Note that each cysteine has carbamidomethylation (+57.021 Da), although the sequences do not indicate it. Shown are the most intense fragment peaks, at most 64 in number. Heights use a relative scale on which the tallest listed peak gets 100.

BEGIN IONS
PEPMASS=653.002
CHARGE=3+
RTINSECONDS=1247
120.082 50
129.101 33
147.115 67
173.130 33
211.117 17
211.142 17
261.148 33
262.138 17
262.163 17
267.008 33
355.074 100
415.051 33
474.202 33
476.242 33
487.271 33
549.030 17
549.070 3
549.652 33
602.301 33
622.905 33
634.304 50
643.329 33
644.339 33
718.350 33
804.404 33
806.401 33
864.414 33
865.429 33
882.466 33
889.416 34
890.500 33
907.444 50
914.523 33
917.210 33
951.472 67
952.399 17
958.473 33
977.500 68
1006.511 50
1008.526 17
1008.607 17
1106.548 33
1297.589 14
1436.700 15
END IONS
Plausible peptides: {"FLKDSNTTVFGISSDTPK": 0.90}
Mods: none
Elemental formula: C87H137N21O30
Calculated mass: 1955.9840 Da
Explained intensity: 34%
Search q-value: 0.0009
Measured neutral mass: 1955.984 Da
Order not shown by the fragments: F1-T7, G11-I12, S13-P17
Peak labels: 120.082 = Imm-F | 129.101 = y1-H2O | 147.115 = y1 | 476.242 = y9²⁺ | 634.304 = y6 | 718.350 = y14-H2O²⁺ | 804.404 = y8 | 806.401 = b7 | 907.444 = b8 | 951.472 = y9 | 1006.511 = b9 | 1436.700 = y14-NH3

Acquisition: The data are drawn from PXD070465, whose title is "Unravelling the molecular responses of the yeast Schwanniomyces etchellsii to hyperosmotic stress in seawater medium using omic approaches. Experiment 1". The sample: organism: Schwanniomyces etchellsii; strain: CECT 11406; material: yeast cells. Protease: trypsin. The spectra were recorded on TripleTOF 6600+.